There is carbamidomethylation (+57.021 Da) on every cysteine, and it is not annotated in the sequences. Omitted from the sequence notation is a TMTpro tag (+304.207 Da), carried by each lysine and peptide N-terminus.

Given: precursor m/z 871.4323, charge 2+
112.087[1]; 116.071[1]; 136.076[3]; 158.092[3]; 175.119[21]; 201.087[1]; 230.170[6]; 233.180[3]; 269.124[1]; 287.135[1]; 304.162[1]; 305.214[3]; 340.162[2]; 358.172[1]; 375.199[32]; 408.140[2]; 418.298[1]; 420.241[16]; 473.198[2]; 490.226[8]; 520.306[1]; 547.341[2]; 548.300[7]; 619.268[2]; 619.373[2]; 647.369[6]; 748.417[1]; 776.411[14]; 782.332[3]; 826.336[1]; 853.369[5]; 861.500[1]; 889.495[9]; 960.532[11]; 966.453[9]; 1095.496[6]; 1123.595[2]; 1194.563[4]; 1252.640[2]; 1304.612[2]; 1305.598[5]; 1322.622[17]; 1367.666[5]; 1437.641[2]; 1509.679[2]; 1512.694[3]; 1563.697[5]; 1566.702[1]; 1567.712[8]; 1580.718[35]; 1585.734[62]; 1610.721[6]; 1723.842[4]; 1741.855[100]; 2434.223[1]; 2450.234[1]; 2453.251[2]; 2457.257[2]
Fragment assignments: [(112.087, "immonium R-NH3"), (136.076, "immonium Y"), (158.092, "y1-NH3"), (175.119, "y1"), (201.087, "int AE"), (287.135, "y2-NH3"), (304.162, "y2"), (305.214, "intact tag"), (358.172, "y3-NH3"), (375.199, "y3"), (408.140, "int YED"), (420.241, "b1"), (473.198, "y4-NH3"), (490.226, "y4"), (520.306, "a2"), (548.300, "b2"), (619.268, "y5"), (619.373, "a3"), (647.369, "b3"), (748.417, "a4"), (776.411, "b4"), (782.332, "y6"), (853.369, "y7"), (861.500, "a5"), (889.495, "b5"), (960.532, "b6"), (966.453, "y8"), (1095.496, "y9"), (1123.595, "b7"), (1194.563, "y10"), (1252.640, "b8"), (1304.612, "y11-H2O"), (1305.598, "y11-NH3"), (1322.622, "y11"), (1367.666, "b9"), (1741.855, "precursor")]
Likeliest peptide: DQVELAYEDAER [near certain]
Chemical formula: C68[13C]7H117N17[15N]2O28 | Error: +0.5 ppm | Share of listed intensity explained: 67% | Cleavages seen: 11 of 11 | Source protein: Basement membrane-specific heparan sulfate proteoglycan core protein (HSPG2, A0A9F5JAX4) | Location: 1029-1040 | Precursor neutral mass: 1740.850 Da | Residues the ladder does not order: none

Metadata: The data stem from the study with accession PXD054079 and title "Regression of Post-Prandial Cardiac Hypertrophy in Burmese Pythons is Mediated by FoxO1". The sample analysed here came from Python bivittatus. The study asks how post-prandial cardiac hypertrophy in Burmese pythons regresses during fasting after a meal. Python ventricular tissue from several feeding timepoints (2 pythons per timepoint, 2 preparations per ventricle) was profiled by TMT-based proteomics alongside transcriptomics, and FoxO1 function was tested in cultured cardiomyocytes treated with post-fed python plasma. Sample details: material: heart ventricle tissue; mixed: pooled feeding timepoints (TMT multiplex). Proteins were subjected to digestion with trypsin. Mass spectrometer used: Q Exactive HF-X. The peak lists were processed by MaxQuant, which moves fragments of known charge to their 1+ m/z.